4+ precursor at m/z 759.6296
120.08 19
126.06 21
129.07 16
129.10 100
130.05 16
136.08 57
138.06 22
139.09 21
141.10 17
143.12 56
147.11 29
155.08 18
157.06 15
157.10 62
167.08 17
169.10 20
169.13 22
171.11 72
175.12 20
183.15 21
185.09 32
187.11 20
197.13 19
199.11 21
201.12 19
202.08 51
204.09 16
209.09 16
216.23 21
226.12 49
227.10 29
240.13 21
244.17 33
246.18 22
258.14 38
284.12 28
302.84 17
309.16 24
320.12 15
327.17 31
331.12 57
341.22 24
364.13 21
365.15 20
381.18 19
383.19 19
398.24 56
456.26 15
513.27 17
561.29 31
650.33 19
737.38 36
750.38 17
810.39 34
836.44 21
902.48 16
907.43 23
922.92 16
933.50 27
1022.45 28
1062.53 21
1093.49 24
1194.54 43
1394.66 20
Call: VASPPADVEKPVPEPQTVTADEQHDGPPK - 99%
Mods: none; Chemical formula: C132H207N35O47; Calculated mass: 3034.4884 Da; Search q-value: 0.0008; Source protein: Meiotically up-regulated protein Msb1/Mug8 domain-containing protein (ALT_1904, A0AAN5YN65); Location: 830-858; Observed mass: 3034.489 Da
Explained peaks:
120.08 19 n/a
126.06 21 n/a
129.07 16 n/a
129.10 100 y(1)-18
130.05 16 n/a
136.08 57 n/a
138.06 22 n/a
139.09 21 n/a
141.10 17 n/a
143.12 56 a(2)
147.11 29 y(1)
155.08 18 n/a
157.06 15 n/a
157.10 62 n/a
167.08 17 n/a
169.10 20 n/a
169.13 22 n/a
171.11 72 b(2)
175.12 20 n/a
183.15 21 n/a
185.09 32 n/a
187.11 20 n/a
197.13 19 n/a
199.11 21 n/a
201.12 19 n/a
202.08 51 n/a
204.09 16 n/a
209.09 16 n/a
216.23 21 n/a
226.12 49 n/a
227.10 29 n/a
240.13 21 b(3)-18
244.17 33 y(2)
246.18 22 n/a
258.14 38 b(3)
284.12 28 int PAD
302.84 17 n/a
309.16 24 int PQT-18
320.12 15 n/a
327.17 31 int PQT
331.12 57 n/a
341.22 24 y(3)
364.13 21 n/a
365.15 20 n/a
381.18 19 y(7)-17^2
383.19 19 int PADV
398.24 56 y(4)
456.26 15 n/a
513.27 17 y(5)
561.29 31 n/a
650.33 19 y(6)
737.38 36 b(8)
750.38 17 n/a
810.39 34 y(15)^2
836.44 21 n/a
902.48 16 n/a
907.43 23 y(8)
922.92 16 n/a
933.50 27 n/a
1022.45 28 y(9)
1062.53 21 n/a
1093.49 24 y(10)
1194.54 43 y(11)
1394.66 20 y(13)

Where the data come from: Conditions of this sample: material: conidial surface peptides (trypsin shaving); medium: potato dextrose agar. Protease: trypsin. Instrument = Q Exactive HF.